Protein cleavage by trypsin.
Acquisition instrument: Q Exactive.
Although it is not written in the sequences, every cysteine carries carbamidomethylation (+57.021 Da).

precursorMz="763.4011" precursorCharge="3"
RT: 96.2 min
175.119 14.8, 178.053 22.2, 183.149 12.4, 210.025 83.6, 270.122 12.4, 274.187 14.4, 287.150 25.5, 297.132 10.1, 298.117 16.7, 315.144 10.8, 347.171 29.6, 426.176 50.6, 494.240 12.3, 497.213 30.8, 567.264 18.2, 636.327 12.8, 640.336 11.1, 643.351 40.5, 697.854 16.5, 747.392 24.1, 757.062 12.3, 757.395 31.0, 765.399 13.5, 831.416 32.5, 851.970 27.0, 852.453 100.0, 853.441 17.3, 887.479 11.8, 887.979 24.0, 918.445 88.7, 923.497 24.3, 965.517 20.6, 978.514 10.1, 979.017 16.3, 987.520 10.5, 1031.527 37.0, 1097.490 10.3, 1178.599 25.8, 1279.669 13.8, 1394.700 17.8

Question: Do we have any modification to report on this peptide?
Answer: Yes. Mods: deamidation on N9.

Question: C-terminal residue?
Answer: Arginine (R).

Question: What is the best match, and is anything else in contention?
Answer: QWQAAPIVN[Deamidated]GEKLSGPAHEVR
Confidence: high
Could also be: -

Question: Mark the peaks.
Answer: {"y1": 175.119, "y2": 274.187, "a2": 287.150, "b2-H2O": 297.132, "b2-NH3": 298.117, "b2": 315.144, "b3-NH3": 426.176, "b4-NH3": 497.213, "b5-H2O": 567.264, "y12 2+": 640.336, "y13 2+": 697.854, "y14 2+": 747.392, "p-H2O 3+": 757.395, "y7": 765.399, "y16 2+": 852.453, "y17 2+": 887.979, "y18 2+": 923.497, "y9": 965.517, "y19-H2O 2+": 978.514, "y19-NH3 2+": 979.017, "y19 2+": 987.520, "y12": 1279.669, "y13": 1394.700}

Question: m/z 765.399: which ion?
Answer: m/z 765.399 = y7; the last 7 residues (GPAHEVR), charge 1+.

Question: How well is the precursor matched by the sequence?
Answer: +4.6 ppm, based on a calculated m/z of 763.3976.

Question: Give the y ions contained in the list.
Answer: y1, y2, y7, y9, y12, y13, y14, y16, y17, y18 and y19.